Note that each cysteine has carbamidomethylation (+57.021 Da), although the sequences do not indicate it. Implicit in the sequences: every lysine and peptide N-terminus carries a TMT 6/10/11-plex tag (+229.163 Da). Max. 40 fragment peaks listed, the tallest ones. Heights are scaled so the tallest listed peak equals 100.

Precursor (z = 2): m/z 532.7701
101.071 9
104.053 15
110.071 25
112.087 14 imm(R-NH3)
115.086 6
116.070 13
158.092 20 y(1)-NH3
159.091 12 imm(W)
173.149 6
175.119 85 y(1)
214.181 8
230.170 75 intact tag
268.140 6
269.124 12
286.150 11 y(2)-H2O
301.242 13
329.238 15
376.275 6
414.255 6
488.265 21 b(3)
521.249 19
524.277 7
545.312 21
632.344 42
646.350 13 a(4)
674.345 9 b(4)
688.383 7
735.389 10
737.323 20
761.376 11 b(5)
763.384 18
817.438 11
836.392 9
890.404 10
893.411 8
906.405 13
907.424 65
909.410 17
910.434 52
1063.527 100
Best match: SGNWSER
Match probability: 0.95
Not ruled out: -
Molecular formula: C42[13C]4H70N13[15N]O15
Intensity explained: 32%
Bonds covered: 4 of 6
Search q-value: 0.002
Protein: DENN domain-containing protein 2B (DENND2B, P78524)
Residues: 555-561
Protein's organism: Homo sapiens
Neutral mass: 1063.526 Da
Residues the ladder does not order: S1-N3

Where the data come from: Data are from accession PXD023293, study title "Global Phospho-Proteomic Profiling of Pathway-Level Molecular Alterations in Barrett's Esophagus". This sample is of Homo sapiens origin. Conditions of this sample: material: esophageal biopsy; multiplexed: Barrett's esophagus, paired adjacent normal and non-Barrett's control biopsies. Enzyme: trypsin. Instrument used: Q Exactive HF-X. Where isotope peaks gave a fragment's charge, it was converted to its singly charged m/z.